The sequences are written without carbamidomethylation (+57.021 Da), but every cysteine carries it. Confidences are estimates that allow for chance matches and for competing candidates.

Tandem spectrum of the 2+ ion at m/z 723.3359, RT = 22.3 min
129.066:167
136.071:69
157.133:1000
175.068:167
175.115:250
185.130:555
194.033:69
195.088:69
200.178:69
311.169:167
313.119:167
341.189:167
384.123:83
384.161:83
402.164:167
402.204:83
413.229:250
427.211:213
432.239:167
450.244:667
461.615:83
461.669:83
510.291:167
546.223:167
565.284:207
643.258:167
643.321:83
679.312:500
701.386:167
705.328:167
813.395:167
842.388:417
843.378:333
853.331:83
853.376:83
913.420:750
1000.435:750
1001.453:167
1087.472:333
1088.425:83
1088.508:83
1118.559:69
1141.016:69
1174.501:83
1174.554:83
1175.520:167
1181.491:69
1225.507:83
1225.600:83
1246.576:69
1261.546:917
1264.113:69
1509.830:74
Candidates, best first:
#1 AISSSSAYNDQFR	very strong
Mods: none | Formula: C61H92N18O23 | Calculated mass: 1444.6583 Da | Intensity explained: 54% | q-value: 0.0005 | Organism: Cicer arietinum | Measured neutral mass: 1444.657 Da
Marked peaks:
mz,ion
157.13,a(2)+
185.13,b(2)+
450.24,y(3)+
565.28,y(4)+
679.31,y(5)+
842.39,y(6)+
913.42,y(7)+
1000.44,y(8)+
1087.47,y(9)+
1174.50,y(10)+
1261.55,y(11)+

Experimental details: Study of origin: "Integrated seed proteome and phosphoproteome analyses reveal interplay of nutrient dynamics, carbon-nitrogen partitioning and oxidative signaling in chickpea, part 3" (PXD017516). Source organism: Cicer arietinum. Enzymatic digestion was performed using trypsin. Instrument = TripleTOF 6600.